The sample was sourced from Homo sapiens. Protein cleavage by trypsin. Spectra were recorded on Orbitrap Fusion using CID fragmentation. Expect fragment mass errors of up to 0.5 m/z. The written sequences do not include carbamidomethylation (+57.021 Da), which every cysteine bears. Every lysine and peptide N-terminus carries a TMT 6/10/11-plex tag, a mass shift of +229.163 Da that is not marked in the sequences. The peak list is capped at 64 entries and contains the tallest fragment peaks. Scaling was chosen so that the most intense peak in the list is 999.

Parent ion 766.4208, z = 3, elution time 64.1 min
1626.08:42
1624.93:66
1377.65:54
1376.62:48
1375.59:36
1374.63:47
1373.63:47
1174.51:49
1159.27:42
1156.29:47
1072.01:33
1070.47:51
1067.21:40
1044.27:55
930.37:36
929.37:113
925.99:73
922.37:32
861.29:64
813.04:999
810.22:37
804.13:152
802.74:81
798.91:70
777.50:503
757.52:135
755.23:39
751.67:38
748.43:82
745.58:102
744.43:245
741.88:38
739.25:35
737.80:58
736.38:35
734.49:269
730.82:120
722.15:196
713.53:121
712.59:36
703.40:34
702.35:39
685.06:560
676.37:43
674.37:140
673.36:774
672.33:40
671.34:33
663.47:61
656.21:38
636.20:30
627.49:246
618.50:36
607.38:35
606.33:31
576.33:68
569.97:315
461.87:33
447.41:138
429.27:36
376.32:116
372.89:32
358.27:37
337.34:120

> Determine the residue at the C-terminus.
Lysine [K].

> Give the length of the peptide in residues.
The peptide has 17 residues.

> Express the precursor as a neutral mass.
It is 2296.241 Da, since (m/z − 1.00728) × 3 gives that value.

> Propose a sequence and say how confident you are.
LRPQVVTDDDGQAPEAK
P(correct): 0.99

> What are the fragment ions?
b13++	813.04
y4	673.36
b10++	685.06
b12++	777.50
b8++	569.97
b9++	627.49
y5	744.43
b13-H2O++	804.13
y4 M+1	674.37
y2	447.41
b11++	713.53
y4++	337.34
y1	376.32
y7	929.37
y5 M+1	745.58
b15++	925.99
y3	576.33
b13	1624.93
y12++	737.80
b13 M+1	1626.08
y1-H2O	358.27
y2-H2O	429.27
y7 M+1	930.37
b6++	461.87
y5++	372.89

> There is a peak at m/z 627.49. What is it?
The signal at m/z 627.49 is annotated b9++: the first 9 residues (LRPQVVTDD), charge 2+.

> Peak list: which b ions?
b6, b8, b9, b10, b11, b12, b13 and b15.